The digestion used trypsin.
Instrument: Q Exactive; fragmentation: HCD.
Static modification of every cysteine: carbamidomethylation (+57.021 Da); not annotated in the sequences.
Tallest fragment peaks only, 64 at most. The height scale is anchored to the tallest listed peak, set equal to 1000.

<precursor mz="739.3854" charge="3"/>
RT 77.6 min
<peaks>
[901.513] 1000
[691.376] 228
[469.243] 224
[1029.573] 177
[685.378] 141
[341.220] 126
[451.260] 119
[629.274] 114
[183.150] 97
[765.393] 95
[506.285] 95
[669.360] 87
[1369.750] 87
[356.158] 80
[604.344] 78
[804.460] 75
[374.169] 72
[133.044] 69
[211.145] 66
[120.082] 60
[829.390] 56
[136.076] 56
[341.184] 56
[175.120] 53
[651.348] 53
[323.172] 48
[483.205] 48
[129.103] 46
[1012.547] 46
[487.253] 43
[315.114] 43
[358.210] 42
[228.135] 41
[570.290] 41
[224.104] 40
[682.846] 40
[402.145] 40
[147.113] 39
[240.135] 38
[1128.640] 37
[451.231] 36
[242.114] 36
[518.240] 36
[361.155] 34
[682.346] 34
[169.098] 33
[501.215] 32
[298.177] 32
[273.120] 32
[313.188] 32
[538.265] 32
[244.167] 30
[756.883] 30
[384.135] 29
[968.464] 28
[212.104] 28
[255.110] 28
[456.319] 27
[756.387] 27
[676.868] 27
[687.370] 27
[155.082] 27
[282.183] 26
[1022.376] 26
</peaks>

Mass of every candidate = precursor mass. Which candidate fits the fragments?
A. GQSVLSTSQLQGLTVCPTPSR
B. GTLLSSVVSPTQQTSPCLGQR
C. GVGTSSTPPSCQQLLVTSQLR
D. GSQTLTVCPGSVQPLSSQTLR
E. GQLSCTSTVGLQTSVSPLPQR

It's D: GSQTLTVCPGSVQPLSSQTLR.

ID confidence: 0.99
Fragment assignments:
- imm(C(cam)), 133.044
- internal PG, 155.082
- y1, 175.120
- internal PL-CO, 183.150
- internal PL, 211.145
- internal PGS-H2O, 224.104
- internal VQ, 228.135
- internal PGS, 242.114
- b3-H2O, 255.110
- b3, 273.120
- internal PLS, 298.177
- internal CPG, 315.114
- internal PGSV, 341.184
- b4-H2O, 356.158
- internal TVC, 361.155
- b4, 374.169
- internal CPGS, 402.145
- y8^2+, 451.260
- b5-H2O, 469.243
- b5, 487.253
- y9-H2O^2+, 506.285
- b6-H2O, 570.290
- y5, 604.344
- b7-H2O, 669.360
- y13-NH3^2+, 676.868
- y13^2+, 685.378
- b7, 687.370
- y6, 691.376
- y14-H2O^2+, 756.387
- y14-NH3^2+, 756.883
- y14^2+, 765.393
- y7, 804.460
- b8-H2O, 829.390
- y8, 901.513
- y9-NH3, 1012.547
- y9, 1029.573
- y10, 1128.640
- y13, 1369.750